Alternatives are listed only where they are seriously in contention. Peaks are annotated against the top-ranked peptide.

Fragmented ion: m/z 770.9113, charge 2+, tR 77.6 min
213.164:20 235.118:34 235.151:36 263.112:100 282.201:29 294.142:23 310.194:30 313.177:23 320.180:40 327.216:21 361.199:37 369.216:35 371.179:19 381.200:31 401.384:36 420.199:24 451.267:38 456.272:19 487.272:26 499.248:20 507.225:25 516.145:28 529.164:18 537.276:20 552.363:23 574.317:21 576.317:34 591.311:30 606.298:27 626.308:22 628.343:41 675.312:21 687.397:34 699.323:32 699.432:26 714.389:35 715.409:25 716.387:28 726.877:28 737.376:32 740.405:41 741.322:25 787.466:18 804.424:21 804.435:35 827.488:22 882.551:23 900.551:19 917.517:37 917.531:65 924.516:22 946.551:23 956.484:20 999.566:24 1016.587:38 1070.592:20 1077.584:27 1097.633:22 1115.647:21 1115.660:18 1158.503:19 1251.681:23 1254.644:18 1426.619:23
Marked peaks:
y6: 591.31
y8: 804.44
y9: 917.52
y10: 1016.59
y11: 1115.66
y10-NH3: 999.57
b4-H2O: 507.23
Peptide: DFYVVLGRPGFSIA, 0.90
Modified residues: none
Monoisotopic mass: 1539.8086 Da
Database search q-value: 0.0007
Neutral mass: 1539.808 Da
Order not fixed by the main ion series: D1-Y3, G7-R8, P9-A14

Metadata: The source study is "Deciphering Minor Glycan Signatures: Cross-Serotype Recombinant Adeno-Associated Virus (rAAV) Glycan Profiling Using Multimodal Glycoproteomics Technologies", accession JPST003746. The sample: organism: adeno-associated virus (recombinant vector); strain: AAV serotype 5; material: purified recombinant AAV vector preparation. The peptides come from proteins digested with Asp-N. Data were collected on timsTOF fleX MALDI-2.